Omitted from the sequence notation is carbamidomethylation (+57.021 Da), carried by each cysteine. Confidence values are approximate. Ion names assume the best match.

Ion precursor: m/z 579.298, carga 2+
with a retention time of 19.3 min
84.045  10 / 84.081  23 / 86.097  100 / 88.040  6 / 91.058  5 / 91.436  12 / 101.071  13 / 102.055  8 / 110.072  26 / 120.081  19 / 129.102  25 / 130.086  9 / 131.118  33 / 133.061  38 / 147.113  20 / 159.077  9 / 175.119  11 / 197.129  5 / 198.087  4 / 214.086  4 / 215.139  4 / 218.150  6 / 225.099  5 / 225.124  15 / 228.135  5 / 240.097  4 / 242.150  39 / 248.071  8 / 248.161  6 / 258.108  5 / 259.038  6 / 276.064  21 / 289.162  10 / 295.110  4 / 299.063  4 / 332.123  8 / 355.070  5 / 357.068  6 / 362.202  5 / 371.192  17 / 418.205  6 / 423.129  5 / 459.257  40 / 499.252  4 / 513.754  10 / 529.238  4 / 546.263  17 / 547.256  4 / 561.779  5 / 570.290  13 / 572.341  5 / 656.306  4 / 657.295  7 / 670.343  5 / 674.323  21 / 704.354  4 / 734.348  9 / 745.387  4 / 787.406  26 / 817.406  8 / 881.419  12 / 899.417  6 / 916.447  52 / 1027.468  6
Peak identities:
| m/z | ion |
|---|---|
| 175.119 | y1 +R |
| 289.162 | y2 +N |
| 418.205 | y3 +E |
| 546.263 | y4 +Q |
| 674.323 | y5 +Q |
| 787.406 | y6 +L |
| 916.447 | y7 +E |
| 242.150 | b2 +LQ |
| 371.192 | b3 +E |
| 529.238 | y4-NH3 |
| 656.306 | y5-H2O |
| 657.295 | y5-NH3 |
| 899.417 | y7-NH3 |
| 513.754 | y8-H2O^2 |
| 225.124 | b2-NH3 |
| 570.290 | prec-H2O^2 |
| 240.097 | QE-H2O internal |
| 258.108 | QE internal |
| 499.252 | QELQ internal |
| 84.045 | immonium E-H2O |
| 86.097 | immonium L/I |
| 101.071 | immonium Q |
| 102.055 | immonium E |
Sequences that fit:
1. LQELQQENR (confidence 99%)
PTMs: none
Explained intensity: 48%
Bonds covered: 7 of 8
From protein: A-kinase anchor protein 9 (Akap9, Q70FJ1)
Protein positions: 2204-2212
Protein's organism: Mus musculus
Measured neutral mass: 1156.581 Da
Order not shown by the fragments: L1-Q2

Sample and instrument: The specimen is from Mus musculus. Recorded for this sample: strain: B16F10; material: cells; genotype: stable expression of TurboID-MFN2; extract: streptavidin pull-down of biotinylated proteins. Proteins were proteolysed with trypsin. Peptides were fragmented with HCD and the spectra were recorded on Q Exactive.